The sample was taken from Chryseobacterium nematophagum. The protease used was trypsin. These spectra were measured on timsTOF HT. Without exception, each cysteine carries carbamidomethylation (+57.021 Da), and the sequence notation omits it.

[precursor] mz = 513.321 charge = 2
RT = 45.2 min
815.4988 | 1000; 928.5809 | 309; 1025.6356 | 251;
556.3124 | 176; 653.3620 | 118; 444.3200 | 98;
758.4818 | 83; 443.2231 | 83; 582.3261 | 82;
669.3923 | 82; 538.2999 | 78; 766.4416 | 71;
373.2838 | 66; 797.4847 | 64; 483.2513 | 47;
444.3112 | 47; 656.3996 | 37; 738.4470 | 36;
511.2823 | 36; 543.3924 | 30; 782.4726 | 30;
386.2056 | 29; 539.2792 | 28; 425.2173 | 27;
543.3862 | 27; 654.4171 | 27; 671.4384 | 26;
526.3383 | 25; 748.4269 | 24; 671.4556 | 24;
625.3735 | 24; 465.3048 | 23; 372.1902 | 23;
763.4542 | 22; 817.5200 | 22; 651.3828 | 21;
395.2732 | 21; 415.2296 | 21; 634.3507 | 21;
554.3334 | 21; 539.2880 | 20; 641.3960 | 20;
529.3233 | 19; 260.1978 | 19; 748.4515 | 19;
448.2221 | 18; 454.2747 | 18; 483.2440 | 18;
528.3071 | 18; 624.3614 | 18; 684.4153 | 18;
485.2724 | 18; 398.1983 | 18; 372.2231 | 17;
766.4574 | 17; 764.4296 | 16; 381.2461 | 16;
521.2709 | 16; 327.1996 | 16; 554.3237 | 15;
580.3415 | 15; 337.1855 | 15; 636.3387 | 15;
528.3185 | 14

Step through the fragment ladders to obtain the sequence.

Since the precursor at m/z 513.321 has charge 2+, its neutral mass is 1024.627 Da.

Take water plus a proton (19.018) as the start and read the y series from the C-terminus:
y2 260.1978: +241.1800 = a gap consistent with K + L/I
y3 373.2838: +113.0860 = L/I
y4 444.3200: +71.0362 = A
y5 543.3862: +99.0662 = V
y6 671.4384: +128.0522 = Q
y7 758.4818: +87.0434 = S
y8 815.4988: +57.0170 = G
y9 928.5809: +113.0821 = L/I
Whole peptide (MH+) minus the last y ion: 97.05 = P

Series: b; read from: N-terminus; start: a proton (1.007):
b 483.2513: +482.2440 = a stretch of undetermined residues
b 582.3261: +99.0748 = V
b 653.3620: +71.0359 = A
b 766.4416: +113.0796 = L/I
Mass difference, last b ion to MH+ minus H2O: 241.18 = a gap consistent with K + L/I

Partial sequence: PLGSQVAL[241.1800]. Leu and Ile weigh the same, so both are written L.

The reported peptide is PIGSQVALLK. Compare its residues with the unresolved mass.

Gap 241.1800 -> LK (241.179)
The peptide's calculated mass is 1024.628 Da.

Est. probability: 99%
Ion assignments: y(2) (260.1978); y(3) (373.2838); y(4) (444.3200); y(5) (543.3862); y(6) (671.4384); y(7) (758.4818); y(8) (815.4988); y(9) (928.5809); b(5) (483.2513); b(6) (582.3261); b(7) (653.3620); b(8) (766.4416); y(6)-NH3 (654.4171); y(8)-H2O (797.4847); b(4)-H2O (337.1855); b(7)-NH3 (636.3387); b(8)-H2O (748.4269); a(6) (554.3334); a(8) (738.4470); p (1025.6356); GSQV internal (372.1902); IGSQ internal (386.2056)